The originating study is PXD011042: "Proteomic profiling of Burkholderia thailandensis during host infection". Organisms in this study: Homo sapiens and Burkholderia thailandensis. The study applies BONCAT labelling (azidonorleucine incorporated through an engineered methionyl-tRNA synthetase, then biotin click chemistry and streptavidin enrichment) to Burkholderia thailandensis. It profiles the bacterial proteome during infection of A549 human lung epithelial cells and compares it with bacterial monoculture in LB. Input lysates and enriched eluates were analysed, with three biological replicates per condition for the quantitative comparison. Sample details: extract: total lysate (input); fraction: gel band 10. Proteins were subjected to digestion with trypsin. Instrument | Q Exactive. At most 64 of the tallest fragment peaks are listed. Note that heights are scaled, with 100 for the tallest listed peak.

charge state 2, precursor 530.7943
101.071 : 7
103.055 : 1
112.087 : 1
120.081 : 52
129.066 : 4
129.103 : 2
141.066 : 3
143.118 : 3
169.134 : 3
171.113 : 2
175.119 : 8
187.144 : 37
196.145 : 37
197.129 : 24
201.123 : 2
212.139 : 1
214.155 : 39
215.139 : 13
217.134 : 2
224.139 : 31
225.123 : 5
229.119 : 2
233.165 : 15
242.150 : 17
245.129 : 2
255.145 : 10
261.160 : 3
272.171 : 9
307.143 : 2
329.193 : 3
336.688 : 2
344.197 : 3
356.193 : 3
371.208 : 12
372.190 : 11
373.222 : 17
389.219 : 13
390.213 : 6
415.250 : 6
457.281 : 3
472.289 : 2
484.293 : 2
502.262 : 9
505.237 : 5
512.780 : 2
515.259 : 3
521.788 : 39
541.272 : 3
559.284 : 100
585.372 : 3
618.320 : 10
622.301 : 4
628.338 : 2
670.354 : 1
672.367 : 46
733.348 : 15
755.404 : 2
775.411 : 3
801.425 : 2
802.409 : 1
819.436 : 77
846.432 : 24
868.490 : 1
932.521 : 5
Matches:
1. QLFIGETPR (confident, 99%)
Formula: C48H77N13O14 | Precursor error: +2.6 ppm | Bonds covered: 8 of 8 | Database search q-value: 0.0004 | Neutral mass: 1059.574 Da
Labelled peaks:
m/z 101.071: a1
m/z 112.087: immonium R-NH3
m/z 120.081: immonium F
m/z 143.118: IG-CO internal
m/z 171.113: IG internal
m/z 175.119: y1
m/z 214.155: a2
m/z 224.139: b2-H2O
m/z 225.123: b2-NH3
m/z 233.165: LF-CO internal
m/z 242.150: b2
m/z 255.145: y2-NH3
m/z 261.160: LF internal
m/z 272.171: y2
m/z 336.688: y6++
m/z 356.193: y3-NH3
m/z 371.208: b3-H2O
m/z 372.190: b3-NH3
m/z 373.222: y3
m/z 389.219: b3
m/z 484.293: b4-H2O
m/z 502.262: y4
m/z 521.788: parent-H2O++
m/z 541.272: y5-H2O
m/z 559.284: y5
m/z 670.354: b6-H2O
m/z 672.367: y6
m/z 801.425: y7-H2O
m/z 802.409: y7-NH3
m/z 819.436: y7
m/z 932.521: y8